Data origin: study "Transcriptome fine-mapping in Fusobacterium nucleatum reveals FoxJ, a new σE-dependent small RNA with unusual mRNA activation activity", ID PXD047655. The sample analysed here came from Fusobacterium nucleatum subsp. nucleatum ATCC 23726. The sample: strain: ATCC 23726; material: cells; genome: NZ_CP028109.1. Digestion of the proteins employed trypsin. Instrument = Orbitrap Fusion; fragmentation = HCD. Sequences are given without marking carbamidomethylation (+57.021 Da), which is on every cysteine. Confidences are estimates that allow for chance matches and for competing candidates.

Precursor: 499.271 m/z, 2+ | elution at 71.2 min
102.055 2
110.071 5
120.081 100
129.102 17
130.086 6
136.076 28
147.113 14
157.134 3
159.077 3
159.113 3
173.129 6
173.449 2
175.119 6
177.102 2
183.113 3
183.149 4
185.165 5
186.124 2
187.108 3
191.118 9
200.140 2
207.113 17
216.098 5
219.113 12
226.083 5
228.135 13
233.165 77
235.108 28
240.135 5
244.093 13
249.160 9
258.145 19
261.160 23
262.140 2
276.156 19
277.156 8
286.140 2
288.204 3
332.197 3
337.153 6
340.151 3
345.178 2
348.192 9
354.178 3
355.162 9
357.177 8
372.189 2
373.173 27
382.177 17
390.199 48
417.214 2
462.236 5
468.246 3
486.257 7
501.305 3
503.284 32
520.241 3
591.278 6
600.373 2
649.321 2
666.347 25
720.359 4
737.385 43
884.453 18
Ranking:
* IFAYLNEK (confidence 0.99)
Modifications: none
Chemical formula: C48H72N10O13
Calculated monoisotopic mass: 996.5280 Da
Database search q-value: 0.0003
Species: Fusobacterium nucleatum
Measured neutral mass: 996.527 Da
Matched peaks: 102.055 = immonium E; 120.081 = immonium F; 129.102 = y1-H2O; 130.086 = y1-NH3; 136.076 = immonium Y; 147.113 = y1; 191.118 = internal-FA-CO; 200.140 = internal-LN-CO; 207.113 = internal-AY-CO; 216.098 = internal-NE-CO; 219.113 = internal-FA; 226.083 = internal-NE-H2O; 228.135 = internal-LN; 233.165 = a2; 235.108 = internal-AY; 244.093 = internal-NE; 249.160 = internal-YL-CO; 258.145 = y2-H2O; 261.160 = b2; 276.156 = y2; 277.156 = internal-YL; 332.197 = b3; 348.192 = internal-AYL; 357.177 = internal-LNE; 372.189 = y3-H2O; 373.173 = y3-NH3; 382.177 = internal-FAY; 390.199 = y3; 462.236 = internal-AYLN; 486.257 = y4-NH3; 503.284 = y4; 520.241 = internal-YLNE; 649.321 = y5-NH3; 666.347 = y5; 720.359 = y6-NH3; 737.385 = y6; 884.453 = y7